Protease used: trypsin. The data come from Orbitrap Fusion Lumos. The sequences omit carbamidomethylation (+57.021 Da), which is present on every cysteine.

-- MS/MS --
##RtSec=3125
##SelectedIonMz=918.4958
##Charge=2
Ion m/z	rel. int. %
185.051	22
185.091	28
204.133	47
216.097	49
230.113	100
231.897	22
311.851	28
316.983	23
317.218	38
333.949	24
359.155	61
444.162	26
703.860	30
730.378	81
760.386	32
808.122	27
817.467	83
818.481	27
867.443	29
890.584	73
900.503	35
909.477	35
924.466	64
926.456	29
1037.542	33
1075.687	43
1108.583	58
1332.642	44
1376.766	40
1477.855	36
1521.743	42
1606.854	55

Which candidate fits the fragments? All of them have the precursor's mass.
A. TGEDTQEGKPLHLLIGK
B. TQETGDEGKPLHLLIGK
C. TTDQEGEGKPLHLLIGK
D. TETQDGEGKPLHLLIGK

B, peptide TQETGDEGKPLHLLIGK. Matched b and y ions per candidate: 6 for A, 11 for B, 6 for C and 7 for D.

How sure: confident, 99%
Annotated peaks:
| m/z | ion |
|---|---|
| 230.113 | b2 |
| 890.584 | y8 |
| 359.155 | b3 |
| 1606.854 | y15 |
| 204.133 | y2 |
| 1075.687 | y10 |
| 1376.766 | y13 |
| 317.218 | y3 |
| 1477.855 | y14 |
| 909.477 | precursor-H2O^2 |
| 760.386 | b14^2 |
| 703.860 | b13^2 |